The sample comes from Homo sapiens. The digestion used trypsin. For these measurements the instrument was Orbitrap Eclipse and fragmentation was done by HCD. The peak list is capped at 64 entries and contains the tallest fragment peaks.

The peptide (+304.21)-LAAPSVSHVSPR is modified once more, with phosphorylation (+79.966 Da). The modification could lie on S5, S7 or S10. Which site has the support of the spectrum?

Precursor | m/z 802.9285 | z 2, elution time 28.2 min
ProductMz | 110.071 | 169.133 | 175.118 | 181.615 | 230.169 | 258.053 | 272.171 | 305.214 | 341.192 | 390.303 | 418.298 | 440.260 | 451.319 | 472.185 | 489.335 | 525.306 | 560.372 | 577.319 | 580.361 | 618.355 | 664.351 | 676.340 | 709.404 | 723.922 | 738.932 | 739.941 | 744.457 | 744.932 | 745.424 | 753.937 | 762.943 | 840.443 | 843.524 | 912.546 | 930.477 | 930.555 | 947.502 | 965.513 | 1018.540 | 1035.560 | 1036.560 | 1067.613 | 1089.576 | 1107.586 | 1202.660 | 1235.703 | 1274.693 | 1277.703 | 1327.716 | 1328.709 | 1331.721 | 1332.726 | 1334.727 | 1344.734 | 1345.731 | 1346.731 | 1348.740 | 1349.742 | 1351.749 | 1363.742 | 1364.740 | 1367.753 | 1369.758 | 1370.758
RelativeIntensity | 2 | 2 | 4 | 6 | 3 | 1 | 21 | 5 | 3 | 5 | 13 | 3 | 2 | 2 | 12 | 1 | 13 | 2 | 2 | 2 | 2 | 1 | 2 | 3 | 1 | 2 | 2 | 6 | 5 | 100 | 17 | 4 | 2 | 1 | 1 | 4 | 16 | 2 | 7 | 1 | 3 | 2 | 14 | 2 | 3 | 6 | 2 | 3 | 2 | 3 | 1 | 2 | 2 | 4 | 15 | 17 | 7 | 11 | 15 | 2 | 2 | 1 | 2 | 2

S10 bears the modification, and the peptide is (+304.21)-LAAPSVSHVS(+79.97)PR. Supporting ion data: b7 at 930.555 and b8 at 1067.613. Fit: S10, not S7. Agreement with b6 at 843.524, b7 at 930.555 and b8 at 1067.613 is found for S10 but not for S5.

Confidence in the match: 0.99
Interpreted peaks:
mz,ion
110.071,H immonium
175.118,y1
272.171,y2
305.214,intact tag
341.192,y3-H3PO4
390.303,a1
418.298,b1
440.260,y4-H3PO4
489.335,b2
525.306,b8-H2O 2+
560.372,b3
577.319,y5-H3PO4
618.355,b10-H3PO4 2+
664.351,y6-H3PO4
744.457,b5
753.937,precursor-H3PO4 2+
843.524,b6
912.546,b7-H2O
930.555,b7
947.502,y9-H3PO4
1018.540,y10-H3PO4
1067.613,b8
1089.576,y11-H3PO4
1235.703,b10-H3PO4